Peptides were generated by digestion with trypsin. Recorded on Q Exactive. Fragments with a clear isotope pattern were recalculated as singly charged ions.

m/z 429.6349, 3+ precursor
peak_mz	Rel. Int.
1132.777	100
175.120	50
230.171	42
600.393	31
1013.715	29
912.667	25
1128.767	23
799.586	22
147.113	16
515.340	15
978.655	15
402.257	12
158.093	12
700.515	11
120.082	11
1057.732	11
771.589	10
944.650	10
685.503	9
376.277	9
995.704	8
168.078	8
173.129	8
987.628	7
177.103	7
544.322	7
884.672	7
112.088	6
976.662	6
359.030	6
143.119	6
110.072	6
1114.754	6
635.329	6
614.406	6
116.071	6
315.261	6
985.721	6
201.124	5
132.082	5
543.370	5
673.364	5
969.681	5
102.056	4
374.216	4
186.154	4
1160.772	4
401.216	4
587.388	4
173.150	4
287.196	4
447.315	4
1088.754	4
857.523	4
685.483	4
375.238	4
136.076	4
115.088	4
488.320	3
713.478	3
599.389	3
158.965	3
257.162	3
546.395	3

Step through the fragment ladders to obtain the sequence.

A precursor at m/z 429.6349 with charge 3+ means a neutral mass of 1285.883 Da.

y series, read from the C-terminus, starting from water plus a proton (19.018):
y1 175.120: +156.102 = R
y3 375.238: +200.118 = possibly L/I + S, or T + V (order not shown)
y4 488.320: +113.082 = L/I
y5 587.388: +99.068 = V
y6 944.650: +357.262 = K(+229.16)
Subtract the last y ion from the whole peptide (MH+): 342.24 = L/I with the terminal +229.16

The b-ion series, read from the N-terminus, with a start of 1.007 (one proton):
b2 700.515: +699.508 = possibly K(+229.16) + L/I, after taking off the terminal +229.16 (order not shown)
b3 799.586: +99.071 = V
b4 912.667: +113.081 = L/I
b5 1013.715: +101.048 = T
Last b ion to whole peptide (MH+, less water): 255.16 = possibly R + V (order not shown)

b 1013.715 plus y 175.120 differs from the neutral mass plus two protons by 99.06 = V

The sequence assigned to this spectrum is (tmt)-IK(tmt)VITVR, and its computed mass is 1285.885 Da. These steps cannot tell L from I.

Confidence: very strong
Marked peaks: {"y1": 175.12, "y3": 375.24, "y4": 488.32, "y5": 587.39, "y6": 944.65, "b2": 700.52, "b3": 799.59, "b4": 912.67, "b5": 1013.72, "y1-NH3": 158.09, "y2-NH3": 257.16, "b5-H2O": 995.70, "a1": 315.26, "a3": 771.59, "a4": 884.67, "a5": 985.72, "R-NH3 immonium": 112.09, "cleaved tag": 230.17}